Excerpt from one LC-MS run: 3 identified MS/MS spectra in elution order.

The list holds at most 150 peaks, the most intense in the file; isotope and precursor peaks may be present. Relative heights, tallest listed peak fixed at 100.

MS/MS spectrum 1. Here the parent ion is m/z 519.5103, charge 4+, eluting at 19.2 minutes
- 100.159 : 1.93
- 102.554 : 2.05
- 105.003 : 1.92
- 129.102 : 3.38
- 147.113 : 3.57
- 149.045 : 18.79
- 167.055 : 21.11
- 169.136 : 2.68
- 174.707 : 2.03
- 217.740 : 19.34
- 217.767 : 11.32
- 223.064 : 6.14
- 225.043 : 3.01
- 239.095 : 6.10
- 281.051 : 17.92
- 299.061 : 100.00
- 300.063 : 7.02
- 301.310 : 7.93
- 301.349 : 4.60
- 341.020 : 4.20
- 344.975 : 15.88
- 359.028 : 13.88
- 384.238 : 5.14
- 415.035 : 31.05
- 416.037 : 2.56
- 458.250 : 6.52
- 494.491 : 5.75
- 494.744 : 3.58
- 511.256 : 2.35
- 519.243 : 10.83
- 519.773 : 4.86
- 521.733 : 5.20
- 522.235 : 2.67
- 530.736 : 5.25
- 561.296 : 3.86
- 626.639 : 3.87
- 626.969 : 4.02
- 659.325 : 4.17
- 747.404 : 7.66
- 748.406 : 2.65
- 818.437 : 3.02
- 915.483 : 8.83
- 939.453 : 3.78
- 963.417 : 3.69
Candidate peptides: {"VPGSESRTGNSSPASVEREK as its M+1 isotope": "90%"}
Peak labels: 129.10 (y1-18), 147.11 (y1), 169.14 (a2), 458.25 (y8(2+)), 494.49 (y19(4+)), 494.74 (y19(4+) isotope), 561.30 (y4), 626.64 (y18(3+)), 626.97 (y18(3+) isotope), 747.40 (y6), 748.41 (y6 isotope), 818.44 (y7), 915.48 (y8), 939.45 (y18(2+))

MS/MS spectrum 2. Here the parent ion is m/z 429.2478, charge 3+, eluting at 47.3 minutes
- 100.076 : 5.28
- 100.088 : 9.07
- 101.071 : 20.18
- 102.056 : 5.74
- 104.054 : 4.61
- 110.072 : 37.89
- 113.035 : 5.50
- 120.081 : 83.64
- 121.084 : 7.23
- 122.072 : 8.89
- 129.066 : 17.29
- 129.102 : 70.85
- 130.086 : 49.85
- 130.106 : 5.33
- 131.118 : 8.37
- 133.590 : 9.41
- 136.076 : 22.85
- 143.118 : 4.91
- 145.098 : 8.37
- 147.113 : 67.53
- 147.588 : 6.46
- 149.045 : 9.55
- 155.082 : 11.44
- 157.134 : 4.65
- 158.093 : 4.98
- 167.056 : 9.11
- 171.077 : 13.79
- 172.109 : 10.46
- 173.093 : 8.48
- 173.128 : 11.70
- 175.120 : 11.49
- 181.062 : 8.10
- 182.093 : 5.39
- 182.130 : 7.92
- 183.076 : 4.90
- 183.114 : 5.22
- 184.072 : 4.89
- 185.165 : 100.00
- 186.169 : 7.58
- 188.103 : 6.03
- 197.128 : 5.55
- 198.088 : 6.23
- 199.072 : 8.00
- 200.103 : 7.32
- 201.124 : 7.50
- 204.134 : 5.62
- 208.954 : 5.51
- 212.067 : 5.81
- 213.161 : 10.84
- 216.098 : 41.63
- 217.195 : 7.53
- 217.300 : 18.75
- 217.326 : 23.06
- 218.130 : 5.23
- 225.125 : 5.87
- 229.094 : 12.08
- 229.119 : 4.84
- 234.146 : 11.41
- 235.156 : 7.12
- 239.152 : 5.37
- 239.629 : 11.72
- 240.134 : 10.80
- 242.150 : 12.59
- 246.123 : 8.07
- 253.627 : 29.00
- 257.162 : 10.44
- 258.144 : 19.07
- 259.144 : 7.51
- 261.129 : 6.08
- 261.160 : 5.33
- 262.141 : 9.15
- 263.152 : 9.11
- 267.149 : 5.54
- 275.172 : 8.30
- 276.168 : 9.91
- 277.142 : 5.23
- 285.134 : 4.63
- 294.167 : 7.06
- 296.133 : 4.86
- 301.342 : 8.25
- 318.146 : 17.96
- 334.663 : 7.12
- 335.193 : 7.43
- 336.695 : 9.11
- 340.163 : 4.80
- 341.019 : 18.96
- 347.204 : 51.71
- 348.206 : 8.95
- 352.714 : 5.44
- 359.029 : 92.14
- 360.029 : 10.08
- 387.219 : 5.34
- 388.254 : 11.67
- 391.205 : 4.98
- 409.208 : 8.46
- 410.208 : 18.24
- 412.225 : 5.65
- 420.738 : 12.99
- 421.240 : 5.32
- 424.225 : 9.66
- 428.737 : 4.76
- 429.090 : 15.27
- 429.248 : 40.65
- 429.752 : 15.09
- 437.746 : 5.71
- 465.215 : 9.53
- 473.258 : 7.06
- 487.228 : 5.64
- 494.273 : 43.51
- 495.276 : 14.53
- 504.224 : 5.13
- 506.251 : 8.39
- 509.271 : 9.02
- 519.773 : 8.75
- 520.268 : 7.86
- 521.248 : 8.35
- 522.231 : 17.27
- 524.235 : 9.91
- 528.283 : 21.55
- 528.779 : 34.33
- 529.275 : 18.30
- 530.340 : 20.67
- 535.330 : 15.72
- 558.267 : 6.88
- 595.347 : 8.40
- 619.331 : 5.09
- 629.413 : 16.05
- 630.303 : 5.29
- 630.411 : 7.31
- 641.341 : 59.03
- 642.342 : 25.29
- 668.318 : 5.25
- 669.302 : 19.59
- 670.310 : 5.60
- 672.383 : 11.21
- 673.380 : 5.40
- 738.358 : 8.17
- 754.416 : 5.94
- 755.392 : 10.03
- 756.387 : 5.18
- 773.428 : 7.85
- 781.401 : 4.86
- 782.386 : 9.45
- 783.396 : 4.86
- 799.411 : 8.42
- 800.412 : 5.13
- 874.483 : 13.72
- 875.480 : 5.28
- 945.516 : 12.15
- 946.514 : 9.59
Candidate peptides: {"VIQATTHFLQK": "99%"}
Peak labels: 101.07 (immonium Q), 110.07 (immonium H), 120.08 (immonium F), 121.08 (immonium F isotope), 129.10 (y1-18), 130.09 (y1-17), 130.11 (y1-18 isotope), 147.11 (y1), 185.17 (a2), 186.17 (a2 isotope), 213.16 (b2), 257.16 (y2-18), 258.14 (y2-17), 275.17 (y2), 336.70 (y5(2+)), 340.16 (internal TTH), 387.22 (y6(2+)), 388.25 (y3), 429.25 (parent(3+)), 437.75 (y7(2+)), 473.26 (y8(2+)), 487.23 (internal TTHF), 528.28 (y9-18(2+)), 528.78 (y9-17(2+)), 535.33 (y4), 672.38 (y5), 673.38 (y5 isotope), 773.43 (y6), 874.48 (y7), 875.48 (y7 isotope), 945.52 (y8), 946.51 (y8 isotope)

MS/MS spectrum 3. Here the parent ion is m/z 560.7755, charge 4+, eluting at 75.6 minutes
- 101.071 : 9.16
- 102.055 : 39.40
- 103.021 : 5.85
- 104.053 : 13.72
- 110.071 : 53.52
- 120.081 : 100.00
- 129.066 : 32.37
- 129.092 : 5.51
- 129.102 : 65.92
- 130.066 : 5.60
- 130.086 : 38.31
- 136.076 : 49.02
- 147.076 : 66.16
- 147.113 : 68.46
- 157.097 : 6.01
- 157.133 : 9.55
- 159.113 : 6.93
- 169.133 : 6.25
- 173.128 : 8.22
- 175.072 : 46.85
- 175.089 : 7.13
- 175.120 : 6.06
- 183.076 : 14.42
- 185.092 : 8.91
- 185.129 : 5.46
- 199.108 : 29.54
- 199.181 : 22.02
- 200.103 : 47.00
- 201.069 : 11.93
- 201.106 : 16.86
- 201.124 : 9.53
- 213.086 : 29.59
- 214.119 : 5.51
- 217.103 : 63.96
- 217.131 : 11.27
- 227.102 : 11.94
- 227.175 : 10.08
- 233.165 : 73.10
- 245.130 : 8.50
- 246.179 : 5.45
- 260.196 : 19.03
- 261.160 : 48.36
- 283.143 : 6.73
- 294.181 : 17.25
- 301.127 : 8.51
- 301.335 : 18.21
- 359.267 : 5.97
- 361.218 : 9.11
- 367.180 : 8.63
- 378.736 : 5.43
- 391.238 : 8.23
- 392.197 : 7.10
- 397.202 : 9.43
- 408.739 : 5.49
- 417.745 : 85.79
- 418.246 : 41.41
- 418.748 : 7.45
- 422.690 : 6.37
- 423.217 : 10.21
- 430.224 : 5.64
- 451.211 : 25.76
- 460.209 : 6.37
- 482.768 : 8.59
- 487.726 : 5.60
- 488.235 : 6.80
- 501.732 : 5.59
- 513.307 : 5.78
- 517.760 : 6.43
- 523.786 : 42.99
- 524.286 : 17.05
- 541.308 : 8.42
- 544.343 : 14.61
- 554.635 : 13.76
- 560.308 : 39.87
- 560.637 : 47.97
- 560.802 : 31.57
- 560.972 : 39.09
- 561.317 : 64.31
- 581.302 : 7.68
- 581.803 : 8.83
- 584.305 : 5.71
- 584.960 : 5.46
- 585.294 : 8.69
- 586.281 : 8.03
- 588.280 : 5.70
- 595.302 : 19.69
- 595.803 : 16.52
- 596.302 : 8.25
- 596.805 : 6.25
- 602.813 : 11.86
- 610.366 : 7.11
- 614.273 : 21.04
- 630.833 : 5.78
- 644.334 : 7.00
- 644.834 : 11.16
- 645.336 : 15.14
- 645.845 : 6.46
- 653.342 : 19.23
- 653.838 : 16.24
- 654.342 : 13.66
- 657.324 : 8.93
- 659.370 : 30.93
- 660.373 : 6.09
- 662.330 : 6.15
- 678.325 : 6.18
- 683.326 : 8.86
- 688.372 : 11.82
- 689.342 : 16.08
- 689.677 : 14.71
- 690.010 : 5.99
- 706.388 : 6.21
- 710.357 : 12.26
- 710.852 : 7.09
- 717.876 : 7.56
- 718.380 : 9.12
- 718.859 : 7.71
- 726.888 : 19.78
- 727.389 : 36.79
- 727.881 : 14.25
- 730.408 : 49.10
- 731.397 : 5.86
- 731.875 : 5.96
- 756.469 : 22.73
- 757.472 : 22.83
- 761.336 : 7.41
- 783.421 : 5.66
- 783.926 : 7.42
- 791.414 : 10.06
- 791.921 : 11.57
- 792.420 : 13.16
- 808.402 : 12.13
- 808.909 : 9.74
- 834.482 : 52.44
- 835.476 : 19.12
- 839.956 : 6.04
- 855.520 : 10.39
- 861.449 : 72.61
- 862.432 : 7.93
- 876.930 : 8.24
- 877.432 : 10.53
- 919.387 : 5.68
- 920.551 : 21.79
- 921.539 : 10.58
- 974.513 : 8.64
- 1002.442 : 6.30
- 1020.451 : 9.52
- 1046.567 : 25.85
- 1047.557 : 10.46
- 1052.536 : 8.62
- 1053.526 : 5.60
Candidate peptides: {"SSPCIHYFTGTPDPSRSIFK": "99%"}
Peak labels: 110.07 (immonium H), 120.08 (immonium F), 129.10 (y1-18), 130.09 (y1-17), 136.08 (immonium Y), 147.08 (a2), 147.11 (y1), 175.07 (b2), 294.18 (y2), 408.74 (y7-18(2+)), 417.75 (y7(2+)), 418.25 (y7(2+) isotope), 418.75 (y7(2+) 2nd isotope), 451.21 (internal PCIH), 523.79 (y9(2+)), 524.29 (y9(2+) isotope), 541.31 (internal PSRSI), 584.96 (y15(3+)), 585.29 (y15(3+) isotope), 602.81 (y11(2+)), 614.27 (internal PCIHY), 644.33 (y12-18(2+)), 644.83 (y12-17(2+)), 645.34 (y12-17(2+) isotope), 653.34 (y12(2+)), 653.84 (y12(2+) isotope), 654.34 (y12(2+) 2nd isotope), 688.37 (internal PSRSIF), 689.34 (y18(3+)), 689.68 (y18(3+) isotope), 690.01 (y18(3+) 2nd isotope), 717.88 (y13-18(2+)), 718.38 (y13-18(2+) isotope), 726.89 (y13(2+)), 808.40 (y14(2+)), 808.91 (y14(2+) isotope), 834.48 (y7), 876.93 (y15(2+)), 877.43 (y15(2+) isotope), 1046.57 (y9)

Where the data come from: The sample analysed here came from Mus musculus. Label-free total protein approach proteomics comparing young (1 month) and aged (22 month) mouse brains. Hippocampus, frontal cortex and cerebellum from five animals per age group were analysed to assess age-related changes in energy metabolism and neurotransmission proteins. Conditions of this sample: strain: C57BL/10J; extract: SDS lysate, MED FASP LysC and trypsin digest. The proteins were cleaved with trypsin. Spectra from Q Exactive HF, fragmentation method HCD.